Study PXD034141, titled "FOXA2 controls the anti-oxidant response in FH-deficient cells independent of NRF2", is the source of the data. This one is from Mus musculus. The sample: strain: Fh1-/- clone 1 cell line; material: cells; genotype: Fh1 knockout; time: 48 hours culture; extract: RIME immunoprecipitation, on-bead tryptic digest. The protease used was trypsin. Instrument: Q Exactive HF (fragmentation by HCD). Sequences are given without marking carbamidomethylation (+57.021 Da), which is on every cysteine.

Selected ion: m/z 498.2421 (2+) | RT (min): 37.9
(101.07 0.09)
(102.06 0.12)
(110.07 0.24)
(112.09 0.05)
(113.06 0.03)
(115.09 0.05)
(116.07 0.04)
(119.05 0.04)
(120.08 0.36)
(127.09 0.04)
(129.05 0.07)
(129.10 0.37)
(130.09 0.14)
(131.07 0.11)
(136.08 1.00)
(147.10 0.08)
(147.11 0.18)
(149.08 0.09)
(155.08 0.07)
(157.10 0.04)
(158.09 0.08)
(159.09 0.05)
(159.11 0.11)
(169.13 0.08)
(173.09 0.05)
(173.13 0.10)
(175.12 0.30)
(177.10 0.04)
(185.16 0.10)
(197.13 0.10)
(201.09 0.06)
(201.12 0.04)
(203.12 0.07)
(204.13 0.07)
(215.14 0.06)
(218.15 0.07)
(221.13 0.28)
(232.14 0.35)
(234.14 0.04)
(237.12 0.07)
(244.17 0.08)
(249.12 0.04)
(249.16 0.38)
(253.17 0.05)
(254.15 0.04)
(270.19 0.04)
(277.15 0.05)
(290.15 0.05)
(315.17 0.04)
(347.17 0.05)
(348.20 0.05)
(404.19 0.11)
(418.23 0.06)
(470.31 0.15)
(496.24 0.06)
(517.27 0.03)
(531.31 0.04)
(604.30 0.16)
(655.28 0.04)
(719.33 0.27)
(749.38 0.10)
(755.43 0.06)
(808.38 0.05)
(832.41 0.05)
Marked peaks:
| m/z | ion |
|---|---|
| 175.12 | y1+ +R |
| 232.14 | y2+ +G |
| 347.17 | y3+ +N(deam) |
| 404.19 | y4+ +G |
| 517.27 | y5+ +I |
| 604.30 | y6+ +S |
| 719.33 | y7+ +D |
| 832.41 | y8+ +L |
| 277.15 | b2+ +YL |
| 158.09 | y1-NH3+ |
| 249.16 | a2+ |
| 112.09 | immonium R-NH3 |
| 136.08 | immonium Y |
ID: YLDSIGN(deam)GR, 0.99
Molecular formula: C42H66N12O16 | Precursor mass error: -2.3 ppm | Bonds covered: 8 of 8 | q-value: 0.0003 | Protein: ATP-dependent DNA helicase DDX31 (Ddx31, Q6NZQ2) | Taxon: Mus musculus | Measured neutral mass: 994.470 Da | Residues whose order the peaks leave open: none